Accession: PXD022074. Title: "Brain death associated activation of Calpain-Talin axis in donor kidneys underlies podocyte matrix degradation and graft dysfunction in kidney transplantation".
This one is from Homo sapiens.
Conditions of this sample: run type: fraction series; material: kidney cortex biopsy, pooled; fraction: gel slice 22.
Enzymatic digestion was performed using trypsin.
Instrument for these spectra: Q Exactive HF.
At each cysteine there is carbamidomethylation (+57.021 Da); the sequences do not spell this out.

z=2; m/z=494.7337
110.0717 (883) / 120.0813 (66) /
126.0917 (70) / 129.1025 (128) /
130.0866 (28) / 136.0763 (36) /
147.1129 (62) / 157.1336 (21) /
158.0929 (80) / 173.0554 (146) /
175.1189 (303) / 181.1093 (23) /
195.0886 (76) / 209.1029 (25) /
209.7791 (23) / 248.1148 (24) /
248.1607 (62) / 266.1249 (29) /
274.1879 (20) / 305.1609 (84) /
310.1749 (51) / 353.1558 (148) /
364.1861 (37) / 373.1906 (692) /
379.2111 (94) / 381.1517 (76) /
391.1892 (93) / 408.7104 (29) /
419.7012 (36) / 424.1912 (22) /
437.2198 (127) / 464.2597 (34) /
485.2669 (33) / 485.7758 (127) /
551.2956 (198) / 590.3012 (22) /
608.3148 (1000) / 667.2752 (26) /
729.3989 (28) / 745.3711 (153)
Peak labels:
  608.3148 y6
  110.0717 imm H
  373.1906 y7(2+)
  175.1189 y1
  551.2956 y5
  745.3711 y7
  353.1558 a4
  173.0554 b2
  437.2198 y9(2+)
  305.1609 y2-NH3
  158.0929 y1-NH3
  195.0886 int HG
  381.1517 b4
  120.0813 imm F
  364.1861 y7-H2O(2+)
  464.2597 y4
  266.1249 int GAH
  408.7104 y8(2+)
  667.2752 b8
  209.1029 int AH
  181.1093 int AH-CO
  590.3012 y6-H2O
Best match: DGAHGSAAFR, 99%
Monoisotopic mass: 987.4522 Da | Mass error: +0.6 ppm | Bond coverage: 8 of 9 | Protein: Gamma-glutamylaminecyclotransferase (GGACT, Q9BVM4) | Position in protein: 22-31 | Order not shown by the fragments: none